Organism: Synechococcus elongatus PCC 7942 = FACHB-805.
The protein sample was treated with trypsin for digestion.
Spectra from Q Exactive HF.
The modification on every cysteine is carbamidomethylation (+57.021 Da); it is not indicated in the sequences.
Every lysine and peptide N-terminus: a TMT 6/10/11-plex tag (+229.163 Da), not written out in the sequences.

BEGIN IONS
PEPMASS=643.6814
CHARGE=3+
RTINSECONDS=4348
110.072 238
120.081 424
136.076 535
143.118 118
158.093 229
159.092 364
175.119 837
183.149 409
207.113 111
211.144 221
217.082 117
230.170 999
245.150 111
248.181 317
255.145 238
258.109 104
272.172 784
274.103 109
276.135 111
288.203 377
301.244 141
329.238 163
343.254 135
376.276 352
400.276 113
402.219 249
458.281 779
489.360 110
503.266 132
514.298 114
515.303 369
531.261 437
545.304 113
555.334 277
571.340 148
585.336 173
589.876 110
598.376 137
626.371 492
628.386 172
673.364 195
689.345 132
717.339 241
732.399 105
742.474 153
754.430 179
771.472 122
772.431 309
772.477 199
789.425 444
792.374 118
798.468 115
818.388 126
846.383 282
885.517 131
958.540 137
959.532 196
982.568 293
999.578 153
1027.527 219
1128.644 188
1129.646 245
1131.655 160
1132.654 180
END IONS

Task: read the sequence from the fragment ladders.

The precursor is at m/z 643.6814, its charge is 3+, and its neutral mass is 1928.022 Da.

Stepping through the y ions from the C-terminus, beginning from water plus a proton (19.018):
y1 175.119: +156.101 = R
y2 272.172: +97.053 = P
y4 514.298: +242.126 = perhaps E + L/I (order unknown)
y5 585.336: +71.038 = A
y6 732.399: +147.063 = F
y7 789.425: +57.026 = G
y9 959.532: +170.107 = perhaps A + V, or G + L/I (order unknown)
Mass difference, last y ion to MH+: 969.50 = residues left unassigned

b ladder, starting at 1.007 for a proton, read from the N-terminus:
b1 343.254: +342.247 = L/I with the terminal +229.16
b2 458.281: +115.027 = D
b3 555.334: +97.053 = P
b4 626.371: +71.037 = A
b5 754.430: +128.059 = Q
b(n) 1027.527: +273.097 = perhaps C(+57.02) + L/I, or S + W (order unknown)

From b 754.430, y 959.532 and the neutral mass: 216.07 = perhaps D + T, or E + S (order unknown)
From b 1027.527, y 959.532 and the neutral mass: 57.02 = G
From b 1027.527, y 789.425 and the neutral mass: 113.08 = L/I

Putting the steps together: LDPAQ[216.07 Da]GLGFA[242.126 Da]PR. This is not a full sequence. Each L may be isoleucine.

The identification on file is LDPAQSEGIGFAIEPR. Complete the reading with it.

- SE: calculated 216.075, observed 216.07
- IE: calculated 242.127, observed 242.126
Calculated mass 1928.021 Da; observed 1928.022 Da.

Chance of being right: 0.99
Fragment ions: imm(F) = 120.08, y1-NH3 = 158.09, y1 = 175.12, tag ion = 230.17, y2-NH3 = 255.15, y2 = 272.17, SEG internal = 274.10, GFA internal = 276.14, b1 = 343.25, b2 = 458.28, y4 = 514.30, b3 = 555.33, y5 = 585.34, a4 = 598.38, b4 = 626.37, y6 = 732.40, b5 = 754.43, y7 = 789.43, y9 = 959.53, b8 = 1027.53
Probably mixed in: VADLLQEIR, 2+, precursor 643.39. Ions: y2 = 288.20, b2 = 400.28, b3 = 515.30, y4 = 545.30, b4 = 628.39, y6 = 771.47